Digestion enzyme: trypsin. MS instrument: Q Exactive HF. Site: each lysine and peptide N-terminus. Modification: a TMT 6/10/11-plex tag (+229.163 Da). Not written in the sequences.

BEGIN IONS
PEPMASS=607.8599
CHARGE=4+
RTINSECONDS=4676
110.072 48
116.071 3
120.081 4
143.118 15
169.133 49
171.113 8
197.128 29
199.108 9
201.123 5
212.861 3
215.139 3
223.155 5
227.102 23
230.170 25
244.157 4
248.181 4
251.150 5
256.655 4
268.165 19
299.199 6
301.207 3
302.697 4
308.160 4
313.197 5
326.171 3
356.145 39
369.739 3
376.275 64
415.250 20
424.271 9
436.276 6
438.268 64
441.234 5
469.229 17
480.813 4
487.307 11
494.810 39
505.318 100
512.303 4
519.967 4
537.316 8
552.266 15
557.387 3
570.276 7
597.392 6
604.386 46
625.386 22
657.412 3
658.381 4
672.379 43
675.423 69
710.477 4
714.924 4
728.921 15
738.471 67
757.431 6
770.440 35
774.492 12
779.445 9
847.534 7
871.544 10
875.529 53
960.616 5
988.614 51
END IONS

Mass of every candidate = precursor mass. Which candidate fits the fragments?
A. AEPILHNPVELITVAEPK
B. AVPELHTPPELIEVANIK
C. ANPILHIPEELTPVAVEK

C
Matched b and y fragment ions: 2 for A, 2 for B and 20 for C.

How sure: 0.99
Annotated peaks: 376.275 = y1 | 505.318 = y2 | 604.386 = y3 | 302.697 = y3 2+ | 675.423 = y4 | 774.492 = y5 | 871.544 = y6 | 436.276 = y6 2+ | 301.207 = b1 | 415.250 = b2 | 512.303 = b3 | 625.386 = b4 | 738.471 = b5 | 875.529 = b6 | 438.268 = b6 2+ | 988.614 = b7 | 494.810 = b7 2+ | 672.379 = b10 2+ | 728.921 = b11 2+ | 779.445 = b12 2+ | 487.307 = y2-H2O | 244.157 = y2-H2O 2+ | 657.412 = y4-H2O | 770.440 = b12-H2O 2+ | 597.392 = a4 | 710.477 = a5 | 847.534 = a6 | 960.616 = a7 | 143.118 = VA-CO internal | 169.133 = PV-CO internal | 171.113 = VA internal | 197.128 = PV internal | 199.108 = TP internal | 215.139 = LT internal | 223.155 = LH-CO internal | 227.102 = PE internal | 251.150 = LH internal | 268.165 = PVA internal | 356.145 = PEE internal | 441.234 = ELTP internal | 469.229 = IPEE internal | 570.276 = PEELT internal | 110.072 = immonium H | 230.170 = intact tag